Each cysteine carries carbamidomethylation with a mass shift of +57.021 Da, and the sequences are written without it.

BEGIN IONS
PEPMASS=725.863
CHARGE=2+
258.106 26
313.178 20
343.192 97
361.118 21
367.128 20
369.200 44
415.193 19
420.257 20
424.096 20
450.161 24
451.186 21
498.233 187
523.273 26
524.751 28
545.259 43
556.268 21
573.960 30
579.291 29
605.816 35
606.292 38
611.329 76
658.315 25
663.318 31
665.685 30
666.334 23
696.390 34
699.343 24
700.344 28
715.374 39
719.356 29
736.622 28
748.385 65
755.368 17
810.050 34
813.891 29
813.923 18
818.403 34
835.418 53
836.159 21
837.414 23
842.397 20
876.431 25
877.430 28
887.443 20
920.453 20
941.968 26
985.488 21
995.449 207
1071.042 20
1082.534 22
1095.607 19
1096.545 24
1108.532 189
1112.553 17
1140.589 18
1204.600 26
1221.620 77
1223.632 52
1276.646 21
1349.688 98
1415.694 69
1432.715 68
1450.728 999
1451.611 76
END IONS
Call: TQILCSHLEGHR - firm, 99%
Modified residues: only the fixed ones | Formula: C60H99N21O19S | Calculated monoisotopic mass: 1449.7147 Da | Bonds covered: 8 of 11 | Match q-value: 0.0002 | Protein match: Wolframin (WFS1, O76024) | Organism: Homo sapiens | Order not shown by the fragments: L8-E9, G10-R12
Fragment ions:
precursor 1450.73
y8 995.45
y9 1108.53
y11 1349.69
b3 343.19
y10 1221.62
y5 611.33
y6 748.39
y7 835.42
y3 369.20
y7-NH3 818.40
y10-NH3 1204.60
y11-H2O 2+ 666.33
b9 1082.53

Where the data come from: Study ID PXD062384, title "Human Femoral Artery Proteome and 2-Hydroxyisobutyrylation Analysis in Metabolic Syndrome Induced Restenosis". The sample derives from Homo sapiens. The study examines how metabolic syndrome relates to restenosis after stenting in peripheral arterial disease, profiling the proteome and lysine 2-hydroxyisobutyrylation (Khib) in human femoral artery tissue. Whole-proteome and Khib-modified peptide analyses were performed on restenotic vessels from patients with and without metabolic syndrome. Cleaved with trypsin. Spectrometer: timsTOF Pro. Fragments with a clear isotope pattern were recalculated as singly charged ions.